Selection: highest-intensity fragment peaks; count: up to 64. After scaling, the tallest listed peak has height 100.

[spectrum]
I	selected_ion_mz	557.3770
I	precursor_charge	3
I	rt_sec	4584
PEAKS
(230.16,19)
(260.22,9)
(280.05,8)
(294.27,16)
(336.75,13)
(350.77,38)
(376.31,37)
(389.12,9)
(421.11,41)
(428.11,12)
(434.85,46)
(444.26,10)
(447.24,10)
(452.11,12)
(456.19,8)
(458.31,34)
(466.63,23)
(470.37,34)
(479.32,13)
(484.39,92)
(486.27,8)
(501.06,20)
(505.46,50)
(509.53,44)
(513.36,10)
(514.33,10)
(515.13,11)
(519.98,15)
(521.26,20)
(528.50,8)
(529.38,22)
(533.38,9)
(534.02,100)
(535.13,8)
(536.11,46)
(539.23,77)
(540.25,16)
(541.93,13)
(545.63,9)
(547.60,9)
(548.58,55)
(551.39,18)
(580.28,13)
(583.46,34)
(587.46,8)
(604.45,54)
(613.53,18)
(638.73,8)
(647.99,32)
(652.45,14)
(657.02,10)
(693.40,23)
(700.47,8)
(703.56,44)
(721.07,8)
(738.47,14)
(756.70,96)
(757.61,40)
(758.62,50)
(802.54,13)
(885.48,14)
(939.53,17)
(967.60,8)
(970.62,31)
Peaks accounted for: y1 +K[TMT6plex] at 376.31, y2 +E at 505.46, y3 +V at 604.45, y4 +V at 703.56, y5 +V at 802.54, y7 +PA at 970.62, b1^2 +[TMT6plex]-K[TMT6plex] at 294.27, b2 +I at 700.47, b2^2 at 350.77, b4^2 +PA at 434.85, b5 +V at 967.60, b5^2 at 484.39, b6^2 +V at 534.02, b7^2 +V at 583.46, b8^2 +E at 647.99, precursor-H2O^3 at 551.39
Peptide candidates:
  [TMT6plex]-K[TMT6plex]IPAVVVEK[TMT6plex] - 99%
PTMs: a TMT 6/10/11-plex tag on the N-terminus, a TMT 6/10/11-plex tag on K1 and a TMT 6/10/11-plex tag on K9 | Precursor mass error: -1.1 ppm | Backbone bonds with an ion: 7 of 8 | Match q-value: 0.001 | Protein match: Cytoplasmic dynein 1 light intermediate chain 1 (DYNC1LI1, Q9Y6G9) | Taxon: Homo sapiens | Observed mass: 1669.109 Da | Order taken from the database: P3-A4

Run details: Sample organism: Homo sapiens. Sample conditions: fraction: 2. The peptides result from digestion with trypsin. Run on Orbitrap Fusion Lumos, fragmented with CID. Fragments were measured at unit resolution, so match them within 0.5 m/z.